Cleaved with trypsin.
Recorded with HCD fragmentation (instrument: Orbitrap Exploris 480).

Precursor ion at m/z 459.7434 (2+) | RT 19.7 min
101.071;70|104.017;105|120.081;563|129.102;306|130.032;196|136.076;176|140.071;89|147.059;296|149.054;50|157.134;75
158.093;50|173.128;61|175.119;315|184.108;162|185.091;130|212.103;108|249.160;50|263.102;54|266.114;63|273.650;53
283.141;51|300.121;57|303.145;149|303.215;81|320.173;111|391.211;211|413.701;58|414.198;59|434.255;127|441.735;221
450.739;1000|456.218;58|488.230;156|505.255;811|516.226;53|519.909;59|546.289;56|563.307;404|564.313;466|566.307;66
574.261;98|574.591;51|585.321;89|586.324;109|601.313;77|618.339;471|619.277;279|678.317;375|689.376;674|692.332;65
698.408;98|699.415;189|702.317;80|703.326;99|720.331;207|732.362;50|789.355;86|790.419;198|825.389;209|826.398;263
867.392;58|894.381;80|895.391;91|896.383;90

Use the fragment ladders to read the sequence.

The precursor has m/z 459.7434 and charge 2+, which gives a neutral mass of 917.472 Da.

The y ions, taken from the C-terminus, build up from water plus a proton (19.018):
y1 175.119: +156.101 = R
y3 391.211: +216.092 = a gap, perhaps C + L/I, or D + T, or E + S
y4 505.255: +114.044 = N
y5 618.339: +113.084 = L/I
y6 689.376: +71.037 = A
y7 790.419: +101.043 = T
Difference between MH+ and the last y ion: 128.06 = Q

From these steps alone: QTALN<216.092>R. Mass does not tell L from I, so L stands for either.

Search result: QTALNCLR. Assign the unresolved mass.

- CL: calculated 216.093, observed 216.092
Calculated mass 917.475 Da; observed 917.472 Da.

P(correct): 99%
Peak annotations:
a1	101.071
y1-NH3	158.093
y1	175.119
b2-H2O	212.103
b3-H2O	283.141
y3	391.211
p-H2O++	450.739
y4-NH3	488.230
y4	505.255
y5-NH3	601.313
y5	618.339
y6	689.376
y7	790.419